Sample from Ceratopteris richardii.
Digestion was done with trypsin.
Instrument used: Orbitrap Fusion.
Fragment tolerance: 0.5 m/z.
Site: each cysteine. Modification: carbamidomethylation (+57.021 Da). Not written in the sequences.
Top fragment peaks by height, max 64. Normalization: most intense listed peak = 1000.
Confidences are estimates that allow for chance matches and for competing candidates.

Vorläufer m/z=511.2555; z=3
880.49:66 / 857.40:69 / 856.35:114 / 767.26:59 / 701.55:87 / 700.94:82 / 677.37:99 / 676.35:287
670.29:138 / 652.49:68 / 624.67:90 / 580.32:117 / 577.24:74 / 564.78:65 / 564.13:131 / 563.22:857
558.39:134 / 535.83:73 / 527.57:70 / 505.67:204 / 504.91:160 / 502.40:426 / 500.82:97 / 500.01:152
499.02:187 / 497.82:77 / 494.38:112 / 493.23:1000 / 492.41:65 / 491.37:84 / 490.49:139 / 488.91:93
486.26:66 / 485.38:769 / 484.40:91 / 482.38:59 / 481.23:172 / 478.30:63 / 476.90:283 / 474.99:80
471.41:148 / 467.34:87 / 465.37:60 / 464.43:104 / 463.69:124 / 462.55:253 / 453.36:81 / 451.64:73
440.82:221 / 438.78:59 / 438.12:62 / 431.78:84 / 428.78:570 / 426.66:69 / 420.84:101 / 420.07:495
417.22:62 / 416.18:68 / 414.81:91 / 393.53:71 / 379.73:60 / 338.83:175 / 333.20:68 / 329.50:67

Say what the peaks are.
333.20: y3
563.22: y5
676.35: y6
338.83: y6++
431.78: y7++
488.91: y8++
670.29: b6
856.35: b7
428.78: b7++
485.38: b8++
535.83: b9++
564.13: y5 iso1
677.37: y6 iso1
857.40: b7 iso1

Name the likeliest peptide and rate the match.
#1 GHFLTNWITEADK: 0.95

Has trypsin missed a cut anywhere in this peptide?
Missed cleavages: none.

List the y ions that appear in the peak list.
y3, y5, y6, y7 and y8.

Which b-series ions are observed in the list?
b6, b7, b8 and b9.